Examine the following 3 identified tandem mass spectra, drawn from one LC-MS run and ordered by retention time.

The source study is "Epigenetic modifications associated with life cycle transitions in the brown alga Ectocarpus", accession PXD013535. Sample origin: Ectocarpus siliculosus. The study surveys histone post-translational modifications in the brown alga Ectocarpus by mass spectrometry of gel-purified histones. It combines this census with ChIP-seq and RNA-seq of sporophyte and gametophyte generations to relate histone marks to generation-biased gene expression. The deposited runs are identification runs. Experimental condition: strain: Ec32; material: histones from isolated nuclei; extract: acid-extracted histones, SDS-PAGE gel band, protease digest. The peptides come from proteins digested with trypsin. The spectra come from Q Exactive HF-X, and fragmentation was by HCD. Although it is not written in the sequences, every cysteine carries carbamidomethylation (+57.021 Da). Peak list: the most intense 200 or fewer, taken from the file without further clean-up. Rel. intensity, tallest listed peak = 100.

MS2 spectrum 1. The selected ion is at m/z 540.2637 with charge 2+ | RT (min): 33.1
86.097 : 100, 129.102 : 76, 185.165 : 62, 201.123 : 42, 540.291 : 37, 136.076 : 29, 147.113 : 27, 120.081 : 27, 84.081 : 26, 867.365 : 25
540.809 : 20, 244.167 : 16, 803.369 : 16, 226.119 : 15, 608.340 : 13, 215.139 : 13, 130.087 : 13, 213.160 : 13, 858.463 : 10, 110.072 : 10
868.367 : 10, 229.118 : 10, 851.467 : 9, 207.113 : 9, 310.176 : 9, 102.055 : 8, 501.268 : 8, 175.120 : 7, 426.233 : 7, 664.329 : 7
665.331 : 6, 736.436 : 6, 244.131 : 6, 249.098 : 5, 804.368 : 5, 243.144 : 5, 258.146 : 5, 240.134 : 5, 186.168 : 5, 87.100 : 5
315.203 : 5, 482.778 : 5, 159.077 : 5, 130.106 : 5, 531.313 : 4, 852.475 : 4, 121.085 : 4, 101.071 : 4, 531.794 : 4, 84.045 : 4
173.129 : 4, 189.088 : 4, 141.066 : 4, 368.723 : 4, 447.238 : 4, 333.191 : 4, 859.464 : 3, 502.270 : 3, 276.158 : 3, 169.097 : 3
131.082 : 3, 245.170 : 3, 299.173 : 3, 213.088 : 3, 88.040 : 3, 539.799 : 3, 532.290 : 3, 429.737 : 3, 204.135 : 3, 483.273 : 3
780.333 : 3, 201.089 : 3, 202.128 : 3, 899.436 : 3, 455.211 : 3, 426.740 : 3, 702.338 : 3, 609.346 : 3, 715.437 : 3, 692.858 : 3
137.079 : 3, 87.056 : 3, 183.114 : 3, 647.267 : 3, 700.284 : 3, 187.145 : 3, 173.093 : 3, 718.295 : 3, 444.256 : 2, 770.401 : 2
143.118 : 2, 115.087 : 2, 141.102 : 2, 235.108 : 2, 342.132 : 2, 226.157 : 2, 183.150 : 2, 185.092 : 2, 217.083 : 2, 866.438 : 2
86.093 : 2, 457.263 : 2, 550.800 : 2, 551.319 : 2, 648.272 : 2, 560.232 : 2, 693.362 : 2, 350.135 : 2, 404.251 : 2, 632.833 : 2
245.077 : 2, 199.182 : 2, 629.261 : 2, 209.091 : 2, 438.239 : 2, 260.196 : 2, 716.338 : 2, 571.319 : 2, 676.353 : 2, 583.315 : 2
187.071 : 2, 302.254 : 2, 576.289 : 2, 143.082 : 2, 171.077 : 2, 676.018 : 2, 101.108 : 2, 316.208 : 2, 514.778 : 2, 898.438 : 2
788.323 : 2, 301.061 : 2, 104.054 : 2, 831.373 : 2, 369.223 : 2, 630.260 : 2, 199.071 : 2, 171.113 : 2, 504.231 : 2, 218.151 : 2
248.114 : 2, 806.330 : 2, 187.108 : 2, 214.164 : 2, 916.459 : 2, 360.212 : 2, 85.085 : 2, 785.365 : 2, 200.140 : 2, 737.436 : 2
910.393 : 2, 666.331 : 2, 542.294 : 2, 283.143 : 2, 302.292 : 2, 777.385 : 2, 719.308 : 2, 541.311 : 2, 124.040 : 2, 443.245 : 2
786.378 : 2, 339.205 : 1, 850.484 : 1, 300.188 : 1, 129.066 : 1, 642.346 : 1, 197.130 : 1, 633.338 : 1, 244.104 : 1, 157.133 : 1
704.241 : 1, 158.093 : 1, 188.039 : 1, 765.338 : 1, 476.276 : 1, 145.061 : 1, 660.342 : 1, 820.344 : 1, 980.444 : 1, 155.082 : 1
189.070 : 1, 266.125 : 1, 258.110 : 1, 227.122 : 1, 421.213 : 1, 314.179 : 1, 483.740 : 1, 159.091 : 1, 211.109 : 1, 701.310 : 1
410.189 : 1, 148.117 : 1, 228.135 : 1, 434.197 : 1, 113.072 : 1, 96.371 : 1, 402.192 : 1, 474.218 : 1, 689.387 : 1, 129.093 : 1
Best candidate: VISGM(+15.99)ENWK (very high, 99%)
Chemical formula: C47H74N12O15S | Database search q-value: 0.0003 | Order not shown by the fragments: G4-E6
Identified fragments: Imm-E-H2O (84.045) | Imm-K-NH3 (84.081) | Imm-K-NH3 isotope (85.085) | Imm-L/I (86.097) | Imm-N (87.056) | Imm-L/I isotope (87.100) | Imm-K (101.108) | Imm-E (102.055) | Imm-M (104.054) | y1-H2O+ (129.102) | y1-NH3+ (130.087) | y1-H2O+ isotope (130.106) | y1+ (147.113) | y1+ isotope (148.117) | Imm-W (159.091) | a2+ (185.165) | a2+ isotope (186.168) | b2+ (213.160) | b2+ isotope (214.164) | internal ISG-H2O (240.134) | internal ISG (258.146) | b3+ (300.188) | y2+ (333.191) | b4-H2O+ (339.205) | y3+ (447.238) | y6-CH4SO+ (716.338) | y6+ (780.333) | y7-CH4SO+ (803.369) | y7-CH4SO+ isotope (804.368) | y7+ (867.365) | y7+ isotope (868.367) | y8+ (980.444)
Another precursor seems to contribute: DLDKGLQYK [z=2] - b2+ (229.118) | y2+ (310.176) | y4+ (551.319) | y5+ (608.340) | b6+ (642.346) | y6+ (736.436) | b7+ (770.401) | y7+ (851.467)

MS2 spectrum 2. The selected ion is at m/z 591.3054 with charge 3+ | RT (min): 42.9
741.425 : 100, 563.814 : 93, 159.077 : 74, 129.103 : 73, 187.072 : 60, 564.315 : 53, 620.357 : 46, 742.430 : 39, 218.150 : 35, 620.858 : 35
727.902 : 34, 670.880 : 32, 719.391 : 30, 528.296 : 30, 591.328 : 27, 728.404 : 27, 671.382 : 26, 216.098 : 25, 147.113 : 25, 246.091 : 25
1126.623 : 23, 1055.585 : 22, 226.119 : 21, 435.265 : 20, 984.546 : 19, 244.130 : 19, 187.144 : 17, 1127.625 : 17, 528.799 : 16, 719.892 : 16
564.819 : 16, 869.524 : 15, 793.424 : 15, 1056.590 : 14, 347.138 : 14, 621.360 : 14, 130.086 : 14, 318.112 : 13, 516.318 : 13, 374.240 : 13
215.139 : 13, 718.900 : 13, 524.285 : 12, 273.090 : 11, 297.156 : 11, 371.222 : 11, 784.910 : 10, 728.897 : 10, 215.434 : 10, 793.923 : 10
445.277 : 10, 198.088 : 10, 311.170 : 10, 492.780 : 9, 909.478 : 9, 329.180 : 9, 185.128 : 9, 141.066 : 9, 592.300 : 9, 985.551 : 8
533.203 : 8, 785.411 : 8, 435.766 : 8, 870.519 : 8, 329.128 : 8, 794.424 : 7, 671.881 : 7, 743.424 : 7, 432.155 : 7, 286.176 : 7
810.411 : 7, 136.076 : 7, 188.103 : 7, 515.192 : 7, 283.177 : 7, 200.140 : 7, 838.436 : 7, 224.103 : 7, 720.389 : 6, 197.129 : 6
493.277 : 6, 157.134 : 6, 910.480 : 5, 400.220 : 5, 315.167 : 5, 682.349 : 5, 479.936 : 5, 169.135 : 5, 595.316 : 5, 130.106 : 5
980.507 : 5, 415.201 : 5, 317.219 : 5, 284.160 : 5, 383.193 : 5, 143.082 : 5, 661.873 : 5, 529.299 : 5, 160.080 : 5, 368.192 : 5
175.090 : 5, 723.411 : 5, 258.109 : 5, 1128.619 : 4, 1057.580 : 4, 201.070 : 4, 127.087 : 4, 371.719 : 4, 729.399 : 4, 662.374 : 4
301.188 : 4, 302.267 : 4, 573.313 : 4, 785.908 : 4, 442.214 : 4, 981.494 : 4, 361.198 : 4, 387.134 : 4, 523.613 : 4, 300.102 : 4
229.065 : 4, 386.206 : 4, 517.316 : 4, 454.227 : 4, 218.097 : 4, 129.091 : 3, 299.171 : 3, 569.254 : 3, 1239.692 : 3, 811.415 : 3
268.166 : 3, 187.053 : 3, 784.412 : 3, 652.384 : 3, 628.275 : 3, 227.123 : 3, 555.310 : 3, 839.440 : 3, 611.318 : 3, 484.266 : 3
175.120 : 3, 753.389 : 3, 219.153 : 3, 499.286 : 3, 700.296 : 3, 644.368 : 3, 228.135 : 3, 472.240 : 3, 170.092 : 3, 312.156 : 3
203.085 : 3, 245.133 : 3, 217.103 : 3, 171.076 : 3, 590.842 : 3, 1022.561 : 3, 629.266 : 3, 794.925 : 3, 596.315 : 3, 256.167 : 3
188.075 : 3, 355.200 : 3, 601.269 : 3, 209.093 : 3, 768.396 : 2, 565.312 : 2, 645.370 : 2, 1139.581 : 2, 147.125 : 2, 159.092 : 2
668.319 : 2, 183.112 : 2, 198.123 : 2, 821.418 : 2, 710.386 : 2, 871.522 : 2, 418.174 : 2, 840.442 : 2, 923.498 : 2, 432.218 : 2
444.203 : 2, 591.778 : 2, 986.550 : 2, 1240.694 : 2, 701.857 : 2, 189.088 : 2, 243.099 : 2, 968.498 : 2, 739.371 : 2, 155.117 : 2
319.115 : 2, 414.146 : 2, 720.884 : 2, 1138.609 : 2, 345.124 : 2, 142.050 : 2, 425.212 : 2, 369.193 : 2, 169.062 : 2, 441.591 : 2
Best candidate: DAMNTLAADKPQAAGVAK (very high, 99%)
Chemical formula: C74H126N22O26S | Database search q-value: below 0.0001 | Order not shown by the fragments: D1-A2
Identified fragments: y1-H2O+ (129.103) | y1-NH3+ (130.086) | y1-H2O+ isotope (130.106) | internal AA (143.082) | y1+ (147.113) | internal LA-CO (157.134) | a2+ (159.077) | a2+ isotope (160.080) | b2-H2O+ (169.062) | internal AM-CO (175.090) | internal LA (185.128) | b2+ (187.072) | internal TL-CO (187.144) | b2+ isotope (188.075) | internal NT-CO (188.103) | internal TL-H2O (197.129) | internal NT-H2O (198.088) | internal PQ-CO (198.123) | y2-H2O+ (200.140) | internal AM (203.085) | internal TL (215.139) | internal NT (216.098) | internal NT isotope (217.103) | internal MN-CO (218.097) | y2+ (218.150) | y2+ isotope (219.153) | internal PQ (226.119) | internal PQ isotope (227.123) | internal AGV (228.135) | internal DK (244.130) | internal DK isotope (245.133) | internal MN (246.091) | internal LAA (256.167) | internal AAD (258.109) | internal TLA-H2O (268.166) | internal TLA (286.176) | internal PQA (297.156) | internal AAGV (299.171) | b3-H2O+ (300.102) | internal NTL-H2O (311.170) | internal ADK (315.167) | y3+ (317.219) | b3+ (318.112) | b3+ isotope (319.115) | internal MNT-H2O (329.128) | internal NTL (329.180) | internal MNT (347.138) | internal PQAA (368.192) | internal PQAA isotope (369.193) | y4+ (374.240) | internal AADK (386.206) | internal NTLA (400.220) | b4-H2O+ (414.146) | internal AMNT (418.174) | internal PQAAG (425.212) | b4+ (432.155) | y9++ (435.265) | y9++ isotope (435.766) | y5+ (445.277) | y10-NH3++ (484.266) | y10++ (492.780) | y10++ isotope (493.277) | y6-NH3+ (499.286) | b5-H2O+ (515.192) | y6+ (516.318) | internal PQAAGV (524.285) | y11++ (528.296) | y11++ isotope (528.799) | y11++ 2nd isotope (529.299) | b5+ (533.203) | y12++ (563.814) | y12++ isotope (564.315) | y12++ 2nd isotope (564.819) | y13++ (620.357) | y13++ isotope (620.858) | y13++ 2nd isotope (621.360) | b6-H2O+ (628.275) | b6-NH3+ (629.266) | y7+ (644.368) | y7+ isotope (645.370) | y14-H2O++ (661.873) | y14-H2O++ isotope (662.374) | y14++ (670.880) | y14++ isotope (671.382) | y14++ 2nd isotope (671.881) | b7-NH3+ (700.296) | y15-H2O++ (718.900) | y15-NH3++ (719.391) | y15-NH3++ isotope (719.892) | y15-NH3++ 2nd isotope (720.389) | y15++ (727.902) | y15++ isotope (728.404) | y8+ (741.425) | y8+ isotope (742.430) | y16-H2O++ (784.412) | y16-NH3++ (784.910) | y16-NH3++ isotope (785.411) | y16-NH3++ 2nd isotope (785.908) | y16++ (793.424) | y16++ isotope (793.923) | y16++ 2nd isotope (794.424) | y16++ 3rd isotope (794.925) | y9+ (869.524) | y10+ (984.546) | y10+ isotope (985.551) | y10+ 2nd isotope (986.550) | y11+ (1055.585) | y11+ isotope (1056.590) | y12+ (1126.623) | y12+ isotope (1127.625) | y12+ 2nd isotope (1128.619)

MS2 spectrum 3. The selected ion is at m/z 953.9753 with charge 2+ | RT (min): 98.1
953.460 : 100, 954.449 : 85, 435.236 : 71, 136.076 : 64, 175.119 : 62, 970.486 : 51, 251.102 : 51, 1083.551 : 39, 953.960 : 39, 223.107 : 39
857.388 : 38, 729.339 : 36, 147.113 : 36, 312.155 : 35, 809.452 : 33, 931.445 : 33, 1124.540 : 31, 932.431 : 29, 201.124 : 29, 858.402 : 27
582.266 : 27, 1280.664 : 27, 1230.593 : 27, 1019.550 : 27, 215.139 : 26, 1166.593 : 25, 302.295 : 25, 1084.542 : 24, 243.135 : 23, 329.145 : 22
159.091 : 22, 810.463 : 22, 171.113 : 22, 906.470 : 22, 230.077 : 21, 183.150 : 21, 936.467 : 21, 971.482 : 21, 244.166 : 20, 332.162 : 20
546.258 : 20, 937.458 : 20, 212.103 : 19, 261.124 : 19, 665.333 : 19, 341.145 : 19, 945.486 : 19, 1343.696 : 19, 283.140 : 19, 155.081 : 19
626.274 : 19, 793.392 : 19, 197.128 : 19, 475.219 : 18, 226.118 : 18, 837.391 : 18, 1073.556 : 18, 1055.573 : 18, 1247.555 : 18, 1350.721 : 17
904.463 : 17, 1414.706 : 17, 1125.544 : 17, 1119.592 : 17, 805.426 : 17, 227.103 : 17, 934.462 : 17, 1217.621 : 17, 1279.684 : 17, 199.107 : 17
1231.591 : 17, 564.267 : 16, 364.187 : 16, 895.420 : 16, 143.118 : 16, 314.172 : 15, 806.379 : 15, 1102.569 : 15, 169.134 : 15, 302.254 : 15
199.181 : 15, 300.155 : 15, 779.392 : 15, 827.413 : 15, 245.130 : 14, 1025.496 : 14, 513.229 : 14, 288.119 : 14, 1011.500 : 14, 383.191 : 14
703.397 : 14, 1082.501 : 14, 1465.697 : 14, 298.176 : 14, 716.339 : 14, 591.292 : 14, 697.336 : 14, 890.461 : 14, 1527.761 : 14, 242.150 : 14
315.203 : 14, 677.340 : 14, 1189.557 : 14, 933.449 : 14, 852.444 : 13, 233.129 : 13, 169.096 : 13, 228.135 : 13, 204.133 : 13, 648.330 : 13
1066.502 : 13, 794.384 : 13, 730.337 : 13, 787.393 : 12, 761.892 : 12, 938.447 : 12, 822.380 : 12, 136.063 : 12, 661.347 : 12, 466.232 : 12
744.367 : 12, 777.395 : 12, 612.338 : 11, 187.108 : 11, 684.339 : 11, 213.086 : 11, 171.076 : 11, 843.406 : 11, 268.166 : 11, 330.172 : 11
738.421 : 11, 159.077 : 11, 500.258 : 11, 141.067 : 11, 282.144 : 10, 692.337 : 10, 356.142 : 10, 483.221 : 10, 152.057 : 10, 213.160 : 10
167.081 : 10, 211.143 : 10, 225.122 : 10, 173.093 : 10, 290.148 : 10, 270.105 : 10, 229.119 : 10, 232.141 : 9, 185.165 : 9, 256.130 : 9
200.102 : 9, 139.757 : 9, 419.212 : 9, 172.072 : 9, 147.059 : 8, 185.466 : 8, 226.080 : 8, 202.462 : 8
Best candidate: SYLEALM(+15.99)LLQFM(+15.99)PYR (very high, 99%)
Chemical formula: C88H135N19O24S2 | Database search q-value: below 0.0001 | Order not shown by the fragments: S1-Y2, P13-Y14
Identified fragments: Imm-Y (136.076) | y1+ (175.119) | a2+ (223.107) | b2+ (251.102) | internal LEA (314.172) | internal ALM(+15.99) (332.162) | b3+ (364.187) | y3+ (435.236) | b4-H2O+ (475.219) | b5-H2O+ (546.258) | b5+ (564.267) | y4+ (582.266) | b6+ (677.340) | y5+ (729.339) | y5+ isotope (730.337) | y6-CH4SO+ (793.392) | b7-H2O+ (806.379) | y6+ (857.388) | b8+ (937.458) | y7+ (970.486) | y7+ isotope (971.482) | y8+ (1083.551) | y9-CH4SO+ (1166.593) | y9+ (1230.593) | y9+ isotope (1231.591) | y10-CH4SO+ (1279.684) | y10+ (1343.696) | y11-CH4SO+ (1350.721) | y11+ (1414.706)